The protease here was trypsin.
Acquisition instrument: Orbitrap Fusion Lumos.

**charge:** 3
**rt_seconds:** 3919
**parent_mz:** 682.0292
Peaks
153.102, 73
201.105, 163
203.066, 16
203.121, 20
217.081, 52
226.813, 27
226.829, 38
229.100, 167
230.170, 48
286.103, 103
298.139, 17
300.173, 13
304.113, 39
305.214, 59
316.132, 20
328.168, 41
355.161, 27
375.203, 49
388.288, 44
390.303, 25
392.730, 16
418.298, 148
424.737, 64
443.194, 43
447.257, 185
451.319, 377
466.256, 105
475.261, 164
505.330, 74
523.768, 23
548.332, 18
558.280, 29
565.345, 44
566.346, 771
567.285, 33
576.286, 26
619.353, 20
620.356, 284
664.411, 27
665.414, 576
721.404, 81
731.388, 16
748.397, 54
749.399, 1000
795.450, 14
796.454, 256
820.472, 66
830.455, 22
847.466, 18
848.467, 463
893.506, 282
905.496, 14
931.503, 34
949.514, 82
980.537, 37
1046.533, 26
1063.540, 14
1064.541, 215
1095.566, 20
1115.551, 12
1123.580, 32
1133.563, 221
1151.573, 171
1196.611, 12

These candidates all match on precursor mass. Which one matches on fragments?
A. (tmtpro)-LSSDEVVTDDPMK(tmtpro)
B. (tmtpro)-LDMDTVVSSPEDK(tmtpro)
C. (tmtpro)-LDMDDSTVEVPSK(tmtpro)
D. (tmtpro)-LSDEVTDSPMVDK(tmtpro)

Candidate D: (tmtpro)-LSDEVTDSPMVDK(tmtpro).

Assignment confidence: confident
Assigned peaks:
201.11	int(PM-CO)
203.07	int(SD)
217.08	int(TD)
229.10	int(PM)
286.10	int(TDS-H2O)
304.11	int(TDS)
305.21	intact tag
316.13	int(SPM)
328.17	int(PMV)
390.30	a1
418.30	b1
443.19	int(PMVD)
447.26	y5++
451.32	y1
505.33	b2
548.33	y2-H2O
566.35	y2
620.36	b3
665.41	y3
721.40	a4
731.39	b4-H2O
749.40	b4
796.45	y4
820.47	a5
830.46	b5-H2O
848.47	b5
893.51	y5
931.50	b6-H2O
949.51	b6
980.54	y6
1046.53	b7-H2O
1064.54	b7
1095.57	y7
1123.58	a8
1133.56	b8-H2O
1151.57	b8
1196.61	y8